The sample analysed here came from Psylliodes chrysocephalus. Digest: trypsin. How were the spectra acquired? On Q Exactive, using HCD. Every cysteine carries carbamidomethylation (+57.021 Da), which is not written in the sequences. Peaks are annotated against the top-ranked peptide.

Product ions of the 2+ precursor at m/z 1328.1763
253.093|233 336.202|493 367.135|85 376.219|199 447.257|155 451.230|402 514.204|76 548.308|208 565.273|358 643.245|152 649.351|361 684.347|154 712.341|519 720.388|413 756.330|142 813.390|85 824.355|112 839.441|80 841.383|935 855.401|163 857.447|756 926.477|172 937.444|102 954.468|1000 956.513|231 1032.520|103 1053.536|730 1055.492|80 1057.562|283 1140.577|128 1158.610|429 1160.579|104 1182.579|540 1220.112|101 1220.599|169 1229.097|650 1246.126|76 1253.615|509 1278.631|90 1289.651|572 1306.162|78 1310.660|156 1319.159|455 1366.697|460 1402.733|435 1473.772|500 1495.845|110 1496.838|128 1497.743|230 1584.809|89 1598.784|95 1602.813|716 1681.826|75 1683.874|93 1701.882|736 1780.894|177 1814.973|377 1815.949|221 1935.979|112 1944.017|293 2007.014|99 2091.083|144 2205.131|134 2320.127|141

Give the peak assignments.
int(HD) = 253.093, b3 = 336.202, int(HDN) = 367.135, y3 = 376.219, y4 = 447.257, b4 = 451.230, int(HDNF) = 514.204, y5 = 548.308, b5 = 565.273, y6 = 649.351, a6 = 684.347, b6 = 712.341, y7 = 720.388, a7 = 813.390, b7-NH3 = 824.355, y8-H2O = 839.441, b7 = 841.383, y8 = 857.447, a8 = 926.477, b8-NH3 = 937.444, b8 = 954.468, y9 = 956.513, b9 = 1053.536, y10 = 1057.562, b21 2+ = 1140.577, y11 = 1158.610, y21 2+ = 1160.579, b10 = 1182.579, y22-H2O 2+ = 1220.112, y22-NH3 2+ = 1220.599, y22 2+ = 1229.097, b23-H2O 2+ = 1246.126, b11 = 1253.615, y23 2+ = 1278.631, y12 = 1289.651, prec-H2O 2+ = 1319.159, b12 = 1366.697, y13 = 1402.733, y14 = 1473.772, b13 = 1497.743, y15-H2O = 1584.809, b14 = 1598.784, y15 = 1602.813, b15-H2O = 1681.826, y16-H2O = 1683.874, y16 = 1701.882, b16-H2O = 1780.894, y17 = 1814.973, b17 = 1935.979, y18 = 1944.017, b18 = 2007.014, y19 = 2091.083, y20 = 2205.131

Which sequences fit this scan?
VVHDNFEIVEALMTTVHATTATQK - very high

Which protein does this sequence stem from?
Glyceraldehyde-3-phosphate dehydrogenase (PSYICH_LOCUS6819, A0A9P0CQT7), residues 160 to 183.

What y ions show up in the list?
y3, y4, y5, y6, y7, y8, y9, y10, y11, y12, y13, y14, y15, y16, y17, y18, y19, y20, y21, y22 and y23.